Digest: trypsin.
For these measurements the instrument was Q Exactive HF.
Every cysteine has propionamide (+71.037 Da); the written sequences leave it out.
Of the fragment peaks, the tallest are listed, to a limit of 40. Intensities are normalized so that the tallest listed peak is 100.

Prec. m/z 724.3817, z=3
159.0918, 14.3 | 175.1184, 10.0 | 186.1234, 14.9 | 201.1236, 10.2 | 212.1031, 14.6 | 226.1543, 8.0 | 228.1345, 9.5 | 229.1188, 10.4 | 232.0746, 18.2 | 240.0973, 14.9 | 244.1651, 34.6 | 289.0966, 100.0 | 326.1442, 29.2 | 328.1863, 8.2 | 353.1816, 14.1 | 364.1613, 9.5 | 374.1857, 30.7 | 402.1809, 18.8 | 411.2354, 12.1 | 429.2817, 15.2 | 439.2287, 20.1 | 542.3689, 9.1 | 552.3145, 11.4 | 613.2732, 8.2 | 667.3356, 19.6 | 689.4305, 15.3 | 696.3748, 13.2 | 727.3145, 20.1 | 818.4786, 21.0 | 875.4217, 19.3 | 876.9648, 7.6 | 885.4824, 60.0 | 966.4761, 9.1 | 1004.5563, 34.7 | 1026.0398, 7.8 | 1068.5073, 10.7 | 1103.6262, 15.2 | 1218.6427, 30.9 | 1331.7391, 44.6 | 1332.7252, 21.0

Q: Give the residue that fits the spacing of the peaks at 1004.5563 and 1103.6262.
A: A residue mass of 99.0684, that of valine (V), matches the observed gap of 99.0699.

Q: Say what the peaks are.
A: 244.1651 is y2 +PK | 429.2817 is y4 +GK | 542.3689 is y5 +L | 689.4305 is y6 +F | 818.4786 is y7 +E | 1004.5563 is y8 +W | 1103.6262 is y9 +V | 552.3145 is y9^2+ | 1218.6427 is y10 +D | 1331.7391 is y11 +L | 885.4824 is y15^2+ | 232.0746 is b2 +CG | 289.0966 is b3 +G | 402.1809 is b4 +L | 613.2732 is b6 +PN | 727.3145 is b7 +N | 1068.5073 is b10 +ILD | 226.1543 is y2-H2O | 876.9648 is y15-NH3^2+ | 374.1857 is a4 | 186.1234 is internal GK | 201.1236 is internal LD-CO | 212.1031 is internal PN | 228.1345 is internal NI | 229.1188 is internal LD | 326.1442 is internal PNN | 328.1863 is internal LDV | 439.2287 is internal LPNN | 667.3356 is internal PNNILD | 159.0918 is imm W

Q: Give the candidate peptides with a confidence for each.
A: CGGLPNNILDVWEFLGKPK (secure, 99%)